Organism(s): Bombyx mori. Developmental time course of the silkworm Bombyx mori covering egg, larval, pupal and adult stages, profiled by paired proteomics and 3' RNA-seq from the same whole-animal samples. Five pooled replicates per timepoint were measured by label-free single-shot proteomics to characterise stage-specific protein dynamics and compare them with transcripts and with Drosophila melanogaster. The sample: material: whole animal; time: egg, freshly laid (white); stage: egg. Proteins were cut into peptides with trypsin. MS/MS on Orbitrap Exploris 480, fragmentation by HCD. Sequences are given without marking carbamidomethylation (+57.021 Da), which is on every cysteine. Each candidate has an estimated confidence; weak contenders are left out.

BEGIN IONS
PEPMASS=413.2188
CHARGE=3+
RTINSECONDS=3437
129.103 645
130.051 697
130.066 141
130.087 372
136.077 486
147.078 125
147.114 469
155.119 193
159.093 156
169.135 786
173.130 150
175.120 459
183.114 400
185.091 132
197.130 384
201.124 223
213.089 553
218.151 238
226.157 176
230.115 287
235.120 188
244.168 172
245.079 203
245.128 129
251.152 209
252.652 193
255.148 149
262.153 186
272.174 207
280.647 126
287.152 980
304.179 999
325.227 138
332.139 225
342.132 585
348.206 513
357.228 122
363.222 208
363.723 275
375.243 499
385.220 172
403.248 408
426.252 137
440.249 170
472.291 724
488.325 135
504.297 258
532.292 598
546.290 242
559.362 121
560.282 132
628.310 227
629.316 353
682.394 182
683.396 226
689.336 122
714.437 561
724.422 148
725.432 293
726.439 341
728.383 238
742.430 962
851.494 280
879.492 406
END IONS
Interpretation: FRVEPLHPDQ, confident, 99%
Cleavages seen: 6 of 9 | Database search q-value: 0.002 | Measured neutral mass: 1236.635 Da | Termini: one end was not made by the enzyme
Fragment ions: y1+ (147.08); b2+ (304.18); b3+ (403.25); b4+ (532.29); b6+ (742.43); b7+ (879.49); b7++ (440.25); b9++ (546.29); y1-NH3+ (130.05); y2-NH3+ (245.08); y3-NH3+ (342.13); y6-NH3+ (689.34); b2-NH3+ (287.15); b6-H2O+ (724.42); a4+ (504.30); a6+ (714.44); a7+ (851.49); internal PLH (348.21); internal RVE (385.22)